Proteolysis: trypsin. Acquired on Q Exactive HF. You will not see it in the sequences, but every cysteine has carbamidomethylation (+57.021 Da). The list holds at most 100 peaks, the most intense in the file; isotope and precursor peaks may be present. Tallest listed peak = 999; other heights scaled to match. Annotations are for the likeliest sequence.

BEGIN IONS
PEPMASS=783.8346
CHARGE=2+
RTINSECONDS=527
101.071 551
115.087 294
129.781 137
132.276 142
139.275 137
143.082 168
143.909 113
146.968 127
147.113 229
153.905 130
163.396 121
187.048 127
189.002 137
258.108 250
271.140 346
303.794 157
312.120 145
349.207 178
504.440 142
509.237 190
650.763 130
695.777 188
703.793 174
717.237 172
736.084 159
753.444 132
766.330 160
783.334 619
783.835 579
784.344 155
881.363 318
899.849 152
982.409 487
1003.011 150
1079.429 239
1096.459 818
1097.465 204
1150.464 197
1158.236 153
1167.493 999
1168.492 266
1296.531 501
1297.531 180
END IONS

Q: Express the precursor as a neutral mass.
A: Subtract 1.00728 from the m/z and multiply the result by 2: 1565.655 Da.

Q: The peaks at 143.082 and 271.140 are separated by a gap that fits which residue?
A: The gap amounts to 128.058; the matching residue is glutamine (Q) at residue mass 128.059.

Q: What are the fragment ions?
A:
* 147.113 = y1 +K
* 349.207 = y3 +TT
* 509.237 = y4 +C
* 766.330 = y6 +QE
* 881.363 = y7 +D
* 982.409 = y8 +T
* 1096.459 = y9 +N
* 1167.493 = y10 +A
* 1296.531 = y11 +E
* 143.082 = b2 +AA
* 271.140 = b3 +Q
* 1079.429 = y9-NH3
* 1150.464 = y10-NH3
* 703.793 = y12-H2O²⁺
* 115.087 = a2
* 783.835 = precursor²⁺
* 258.108 = internal QE
* 101.071 = imm(Q)
* 784.344 = precursor²⁺+i
* 1097.465 = y9+i
* 1168.492 = y10+i
* 1297.531 = y11+i

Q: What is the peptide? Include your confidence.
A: AAQEANTDQECTTK
Est. probability: 90%

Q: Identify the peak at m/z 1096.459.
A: The peak at m/z 1096.459 is the ion y9, which here means the last 9 residues (NTDQECTTK), charge 1+.